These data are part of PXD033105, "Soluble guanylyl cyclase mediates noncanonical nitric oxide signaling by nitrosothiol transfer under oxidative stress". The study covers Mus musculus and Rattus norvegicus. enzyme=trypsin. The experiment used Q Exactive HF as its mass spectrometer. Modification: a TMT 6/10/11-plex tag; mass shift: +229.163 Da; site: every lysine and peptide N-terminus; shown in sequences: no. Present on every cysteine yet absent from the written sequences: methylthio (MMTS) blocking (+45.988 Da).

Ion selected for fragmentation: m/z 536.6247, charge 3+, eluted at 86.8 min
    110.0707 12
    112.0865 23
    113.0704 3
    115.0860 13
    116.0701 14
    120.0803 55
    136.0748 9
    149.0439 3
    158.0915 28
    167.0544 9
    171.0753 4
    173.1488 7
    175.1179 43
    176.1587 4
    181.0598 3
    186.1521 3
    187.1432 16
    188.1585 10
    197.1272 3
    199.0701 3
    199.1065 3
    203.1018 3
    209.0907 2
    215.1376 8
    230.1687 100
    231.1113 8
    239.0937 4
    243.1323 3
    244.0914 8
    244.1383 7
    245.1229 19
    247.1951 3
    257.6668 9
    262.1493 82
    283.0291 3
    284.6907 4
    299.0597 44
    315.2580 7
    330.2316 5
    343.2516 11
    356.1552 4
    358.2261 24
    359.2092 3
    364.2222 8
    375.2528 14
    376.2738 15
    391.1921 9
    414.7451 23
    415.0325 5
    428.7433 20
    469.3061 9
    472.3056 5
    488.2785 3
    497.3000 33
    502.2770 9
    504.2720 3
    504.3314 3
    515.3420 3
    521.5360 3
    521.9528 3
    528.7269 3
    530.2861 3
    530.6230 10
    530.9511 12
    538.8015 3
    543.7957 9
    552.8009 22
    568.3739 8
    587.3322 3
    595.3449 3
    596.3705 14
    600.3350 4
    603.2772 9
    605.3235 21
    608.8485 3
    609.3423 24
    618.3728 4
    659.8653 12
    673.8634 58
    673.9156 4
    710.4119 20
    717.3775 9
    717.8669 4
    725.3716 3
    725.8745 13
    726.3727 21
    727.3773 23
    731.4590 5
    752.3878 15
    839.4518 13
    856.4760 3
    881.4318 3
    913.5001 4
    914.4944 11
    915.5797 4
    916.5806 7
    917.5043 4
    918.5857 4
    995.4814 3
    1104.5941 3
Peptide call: QRVNEFTLESR (prob. 99%)
Modifications: only the fixed ones
Elemental formula: C66[13C]4H115N20[15N]O22
Calculated mass: 1606.8630 Da
Precursor neutral mass: 1606.852 Da
Residues whose order the peaks leave open: none
Marked peaks: 230.1687 [cleaved tag] | 262.1493 [y2] | 673.8634 [b9++] | 120.0803 [immonium F] | 175.1179 [y1] | 497.3000 [b2-NH3] | 158.0915 [y1-NH3] | 609.3423 [b8++] | 358.2261 [b1] | 112.0865 [immonium R-NH3] | 552.8009 [b7++] | 605.3235 [y5] | 710.4119 [b4-NH3] | 428.7433 [b5++] | 245.1229 [y2-NH3] | 187.1432 [internal-TL-CO] | 752.3878 [y6] | 596.3705 [b3-NH3] | 839.4518 [b5-NH3] | 530.9511 [precursor-NH3+++] | 530.6230 [precursor-H2O+++] | 502.2770 [b6++] | 391.1921 [y3] | 257.6668 [b2++] | 717.3775 [b10++] | 543.7957 [b7-H2O++] | 364.2222 [b4++] | 215.1376 [internal-TL] | 244.0914 [internal-NE] | 244.1383 [y2-H2O] | 330.2316 [a1] | 600.3350 [b8-H2O++] | 504.2720 [y4] | 197.1272 [internal-TL-H2O] | 881.4318 [y7] | 1104.5941 [b7] | 995.4814 [y8] | 856.4760 [b5] | 243.1323 [internal-LE]